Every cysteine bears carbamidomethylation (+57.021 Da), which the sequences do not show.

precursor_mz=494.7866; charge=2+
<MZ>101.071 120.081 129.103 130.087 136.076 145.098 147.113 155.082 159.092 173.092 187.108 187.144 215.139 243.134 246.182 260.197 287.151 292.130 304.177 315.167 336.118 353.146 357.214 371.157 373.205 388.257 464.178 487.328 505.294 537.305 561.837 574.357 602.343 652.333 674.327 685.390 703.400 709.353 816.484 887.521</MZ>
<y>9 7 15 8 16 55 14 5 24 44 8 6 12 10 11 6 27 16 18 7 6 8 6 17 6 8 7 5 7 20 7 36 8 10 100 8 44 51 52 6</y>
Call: TALESVQIK (99%)
Precursor mass error: -1.4 ppm
Explained intensity: 44%
Bonds covered: 8 of 8
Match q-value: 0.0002
Taxon: Vibrio cholerae
Neutral mass: 987.559 Da
Residues the ladder does not order: none
Labelled peaks: y1 (147.113); y2 (260.197); y3 (388.257); y4 (487.328); y5 (574.357); y6 (703.400); y7 (816.484); y8 (887.521); b2 (173.092); y1-18 (129.103); y1-17 (130.087); y6-18 (685.390); b2-18 (155.082); a2 (145.098); int. SVQ (315.167); Imm-Q (101.071)
Probable co-eluting peptide: FRPGTDVGDYQVK, charge 3, m/z 494.58; its peaks: y2 (246.182); b2 (304.177); y4 (537.305); y5 (652.333); b6 (674.327); y6 (709.353)

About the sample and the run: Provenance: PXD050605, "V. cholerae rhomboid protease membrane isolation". The origin of the sample is Vibrio cholerae O1 biovar El Tor str. N16961. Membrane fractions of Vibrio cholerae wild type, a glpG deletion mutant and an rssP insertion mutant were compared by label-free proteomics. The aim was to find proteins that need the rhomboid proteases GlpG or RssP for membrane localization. The sample: strain: N16961; material: membrane fraction; fraction: gel band 10. The proteins had been digested by trypsin. Instrument for these spectra: Orbitrap Fusion Lumos.